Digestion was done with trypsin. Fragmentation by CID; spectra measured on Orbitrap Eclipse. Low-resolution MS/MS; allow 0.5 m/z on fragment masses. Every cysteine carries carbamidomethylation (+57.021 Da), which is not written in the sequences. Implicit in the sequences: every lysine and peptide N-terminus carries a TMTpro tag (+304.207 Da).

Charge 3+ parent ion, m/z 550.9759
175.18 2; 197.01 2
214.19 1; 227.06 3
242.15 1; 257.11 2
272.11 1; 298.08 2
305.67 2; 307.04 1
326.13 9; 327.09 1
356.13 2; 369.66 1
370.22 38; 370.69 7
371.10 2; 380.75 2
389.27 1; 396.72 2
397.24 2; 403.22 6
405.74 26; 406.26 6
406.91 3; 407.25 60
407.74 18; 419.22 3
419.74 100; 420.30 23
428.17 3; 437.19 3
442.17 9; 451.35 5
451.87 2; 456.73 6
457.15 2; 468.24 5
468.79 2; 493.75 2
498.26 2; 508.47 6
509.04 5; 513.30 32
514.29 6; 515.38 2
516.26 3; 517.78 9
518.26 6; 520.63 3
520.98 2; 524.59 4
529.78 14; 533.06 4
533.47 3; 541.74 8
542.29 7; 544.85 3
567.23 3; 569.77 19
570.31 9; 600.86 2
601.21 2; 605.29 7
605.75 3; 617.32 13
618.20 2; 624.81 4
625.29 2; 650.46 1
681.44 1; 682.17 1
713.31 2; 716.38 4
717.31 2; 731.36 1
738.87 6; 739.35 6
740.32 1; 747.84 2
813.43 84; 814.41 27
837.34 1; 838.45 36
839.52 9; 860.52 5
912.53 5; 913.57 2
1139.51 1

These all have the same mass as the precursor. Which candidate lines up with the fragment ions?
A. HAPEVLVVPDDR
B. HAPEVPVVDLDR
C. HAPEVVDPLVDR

Candidate B.

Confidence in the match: very high
Peak annotations: 257.11 [b2++]; 370.22 [b4++]; 403.22 [y3]; 407.25 [y7++]; 419.74 [b5++]; 442.17 [b1]; 456.73 [y8++]; 468.24 [b6++]; 513.30 [b2]; 514.29 [b2 M+1]; 517.78 [b7++]; 518.26 [y4]; 567.23 [b8++]; 569.77 [y10++]; 605.29 [y11++]; 617.32 [y5]; 618.20 [y5 M+1]; 624.81 [b9++]; 716.38 [y6]; 717.31 [y6 M+1]; 738.87 [b11++]; 739.35 [b4]; 740.32 [b4 M+1]; 813.43 [y7]; 814.41 [y7 M+1]; 838.45 [b5]; 839.52 [b5 M+1]; 912.53 [y8]; 913.57 [y8 M+1]